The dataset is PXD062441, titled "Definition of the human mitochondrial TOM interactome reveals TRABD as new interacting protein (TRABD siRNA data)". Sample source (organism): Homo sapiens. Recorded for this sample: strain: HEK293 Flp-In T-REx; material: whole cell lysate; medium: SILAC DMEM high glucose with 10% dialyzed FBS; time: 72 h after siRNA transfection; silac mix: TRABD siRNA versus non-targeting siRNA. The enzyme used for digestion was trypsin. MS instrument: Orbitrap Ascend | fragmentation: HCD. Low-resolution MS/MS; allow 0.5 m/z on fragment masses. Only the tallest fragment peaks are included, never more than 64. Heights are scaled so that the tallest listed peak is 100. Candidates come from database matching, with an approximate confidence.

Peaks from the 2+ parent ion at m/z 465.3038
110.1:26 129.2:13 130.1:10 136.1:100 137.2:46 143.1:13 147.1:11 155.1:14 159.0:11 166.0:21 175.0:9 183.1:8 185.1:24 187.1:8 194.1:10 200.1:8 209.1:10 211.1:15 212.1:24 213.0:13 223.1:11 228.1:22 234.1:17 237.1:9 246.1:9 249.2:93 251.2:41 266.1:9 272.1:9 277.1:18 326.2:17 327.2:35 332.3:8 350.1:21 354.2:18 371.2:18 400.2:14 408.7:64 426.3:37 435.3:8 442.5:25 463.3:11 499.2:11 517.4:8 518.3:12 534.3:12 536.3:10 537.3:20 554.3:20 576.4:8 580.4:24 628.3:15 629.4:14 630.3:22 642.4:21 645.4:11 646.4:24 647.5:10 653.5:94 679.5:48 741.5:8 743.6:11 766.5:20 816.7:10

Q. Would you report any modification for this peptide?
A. Yes; a heavy SILAC label on K8.

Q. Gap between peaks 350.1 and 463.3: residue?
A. Here the gap is 113.2, a match for leucine or isoleucine (L/I) with its residue mass of 113.1.

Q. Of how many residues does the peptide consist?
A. Number of residues: 8.

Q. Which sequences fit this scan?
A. IHVILAQK(+8.01) (prob. 0.99)

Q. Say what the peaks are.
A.
ion	m/z
y1	155.1
y3	354.2
y5	580.4
y6	679.5
y7	816.7
y7^2	408.7
b2	251.2
b3	350.1
b4	463.3
b5	576.4
b3-H2O	332.3
a2	223.1
imm. H	110.1

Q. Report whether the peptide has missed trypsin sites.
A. Count: 0.

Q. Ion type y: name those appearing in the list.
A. y1, y3, y5, y6 and y7.